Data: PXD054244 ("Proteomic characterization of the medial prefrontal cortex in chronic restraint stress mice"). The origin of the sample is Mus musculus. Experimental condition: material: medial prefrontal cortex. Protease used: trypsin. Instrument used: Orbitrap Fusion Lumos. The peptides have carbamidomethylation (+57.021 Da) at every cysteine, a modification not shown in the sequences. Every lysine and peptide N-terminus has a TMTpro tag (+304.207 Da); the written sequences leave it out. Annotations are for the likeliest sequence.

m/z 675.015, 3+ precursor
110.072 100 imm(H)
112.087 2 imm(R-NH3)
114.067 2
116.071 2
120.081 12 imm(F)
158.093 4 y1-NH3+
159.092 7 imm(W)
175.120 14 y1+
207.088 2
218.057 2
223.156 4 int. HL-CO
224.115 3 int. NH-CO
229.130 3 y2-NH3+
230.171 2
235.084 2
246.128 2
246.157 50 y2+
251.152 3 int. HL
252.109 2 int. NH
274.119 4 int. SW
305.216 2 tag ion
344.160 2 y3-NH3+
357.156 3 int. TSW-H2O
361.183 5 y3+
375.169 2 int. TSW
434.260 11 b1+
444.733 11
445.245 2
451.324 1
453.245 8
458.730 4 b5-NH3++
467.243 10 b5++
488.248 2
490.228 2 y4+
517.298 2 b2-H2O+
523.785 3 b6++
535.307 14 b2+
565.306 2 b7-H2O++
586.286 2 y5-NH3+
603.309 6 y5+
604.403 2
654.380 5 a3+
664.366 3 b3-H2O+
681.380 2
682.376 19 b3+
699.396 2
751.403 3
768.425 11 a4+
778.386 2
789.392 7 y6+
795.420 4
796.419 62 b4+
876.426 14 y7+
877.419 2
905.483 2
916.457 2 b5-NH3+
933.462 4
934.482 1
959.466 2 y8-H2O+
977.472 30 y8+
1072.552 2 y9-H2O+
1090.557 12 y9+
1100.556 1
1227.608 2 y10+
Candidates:
1. ETFNHLTSWLEDAR, 99%
Molecular formula: C84[13C]7H136N22[15N]2O28
Explained intensity: 88%
Backbone bonds with an ion: 13 of 13
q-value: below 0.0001
Protein: Ras-related protein Rab-2B (Rab2b, P59279)
Position in protein: 92-105
Neutral mass: 2022.023 Da
Order taken from the database: none